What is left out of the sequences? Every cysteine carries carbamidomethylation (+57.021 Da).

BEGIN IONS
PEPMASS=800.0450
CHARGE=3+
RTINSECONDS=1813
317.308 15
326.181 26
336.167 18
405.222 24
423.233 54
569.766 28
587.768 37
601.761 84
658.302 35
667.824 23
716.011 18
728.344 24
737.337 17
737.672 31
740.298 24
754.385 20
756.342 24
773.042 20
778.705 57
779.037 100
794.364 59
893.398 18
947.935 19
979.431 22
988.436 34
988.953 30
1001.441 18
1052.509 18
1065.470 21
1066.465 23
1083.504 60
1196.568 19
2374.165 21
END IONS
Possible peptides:
  RYESGM[Oxidation]PIDHITNNTETPHGL [90%]
PTMs: oxidation on M6
Molecular formula: C101H156N30O36S
Error: +4.7 ppm
Bonds covered: 7 of 20
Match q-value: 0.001
From protein: UDP-N-acetylglucosamine--peptide N-acetylglucosaminyltransferase (ogt-1, O18158)
Position in protein: 1131-1151
Observed mass: 2397.113 Da
Order taken from the database: R1-M6, P7-D9, T12-N14, T15-T17, H19-L21
Assigned peaks: 779.037 p-CH4SO^3+ isotope | 601.761 b10^2+ | 1083.504 y10 | 794.364 p-NH3^3+ | 778.705 p-CH4SO^3+ | 423.233 y4 | 658.302 b11^2+ | 988.436 b17^2+ | 326.181 y3 | 405.222 y4-H2O | 740.298 b6 | 1066.465 y10-NH3 | 979.431 b17-H2O^2+ | 1065.470 b9 | 754.385 y7 | 1196.568 y11 | 336.167 int(TPH)

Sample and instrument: The sample material stems from Caenorhabditis elegans. Sample conditions: material: embryos; treatment: heat stress (26 °C); extract: GFP-Trap immunoprecipitation. The protease used was trypsin. MS/MS on Orbitrap Exploris 480, fragmentation by HCD.